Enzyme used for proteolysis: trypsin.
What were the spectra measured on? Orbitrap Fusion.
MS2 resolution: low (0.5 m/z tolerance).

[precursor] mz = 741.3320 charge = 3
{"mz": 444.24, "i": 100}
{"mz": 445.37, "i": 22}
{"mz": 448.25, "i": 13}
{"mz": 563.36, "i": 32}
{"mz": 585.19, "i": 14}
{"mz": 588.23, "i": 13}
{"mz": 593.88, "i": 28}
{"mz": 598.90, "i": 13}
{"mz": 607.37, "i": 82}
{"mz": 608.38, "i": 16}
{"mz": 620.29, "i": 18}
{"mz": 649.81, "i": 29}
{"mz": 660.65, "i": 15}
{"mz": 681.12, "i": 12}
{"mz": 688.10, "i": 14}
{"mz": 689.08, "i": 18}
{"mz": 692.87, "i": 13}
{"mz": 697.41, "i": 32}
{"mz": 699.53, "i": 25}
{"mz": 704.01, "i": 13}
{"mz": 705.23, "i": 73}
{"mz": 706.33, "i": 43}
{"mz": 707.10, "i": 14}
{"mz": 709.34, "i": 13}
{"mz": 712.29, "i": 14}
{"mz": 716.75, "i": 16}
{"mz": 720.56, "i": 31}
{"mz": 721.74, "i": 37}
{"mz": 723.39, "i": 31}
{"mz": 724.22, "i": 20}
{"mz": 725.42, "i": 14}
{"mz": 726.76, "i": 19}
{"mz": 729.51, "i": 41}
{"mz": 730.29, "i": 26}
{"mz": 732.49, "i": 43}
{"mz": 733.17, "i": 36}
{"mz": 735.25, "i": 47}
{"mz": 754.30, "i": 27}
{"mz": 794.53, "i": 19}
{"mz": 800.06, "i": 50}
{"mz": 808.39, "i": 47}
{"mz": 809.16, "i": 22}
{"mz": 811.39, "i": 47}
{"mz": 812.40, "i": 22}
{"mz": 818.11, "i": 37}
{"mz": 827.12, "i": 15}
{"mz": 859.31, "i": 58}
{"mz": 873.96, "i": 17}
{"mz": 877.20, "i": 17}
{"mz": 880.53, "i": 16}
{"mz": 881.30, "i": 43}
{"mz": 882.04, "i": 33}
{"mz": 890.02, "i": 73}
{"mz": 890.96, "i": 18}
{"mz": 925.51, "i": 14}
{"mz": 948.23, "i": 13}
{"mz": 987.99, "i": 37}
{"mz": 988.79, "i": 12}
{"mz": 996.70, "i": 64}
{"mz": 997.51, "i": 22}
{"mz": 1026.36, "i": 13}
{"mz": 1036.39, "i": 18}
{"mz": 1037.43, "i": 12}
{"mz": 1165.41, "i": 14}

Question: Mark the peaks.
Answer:
444.24  y4+
445.37  y4+ iso1
588.23  b5+
593.88  y10++
598.90  b9++
607.37  y5+
608.38  y5+ iso1
754.30  y6+
808.39  b13++
811.39  y7+
812.40  y7+ iso1
818.11  y13++
890.02  b14++
925.51  y8+
996.70  y16++
1026.36  y9+
1036.39  b8+
1037.43  b8+ iso1

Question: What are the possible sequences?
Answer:
* TEDEIRYEC(+57.02)TNGFYPATR	near certain, 99%

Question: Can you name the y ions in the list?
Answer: y4, y5, y6, y7, y8, y9, y10, y13 and y16.

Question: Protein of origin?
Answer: Complement factor H (CFH, F7E3H8), residues 294 to 311.

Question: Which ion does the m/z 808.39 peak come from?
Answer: The peak at m/z 808.39 is assigned to b13++, which represents the first 13 residues (TEDEIRYECTNGF), charge 2+.

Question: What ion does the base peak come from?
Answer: m/z 444.24 represents y4+, namely the last 4 residues (PATR), charge 1+.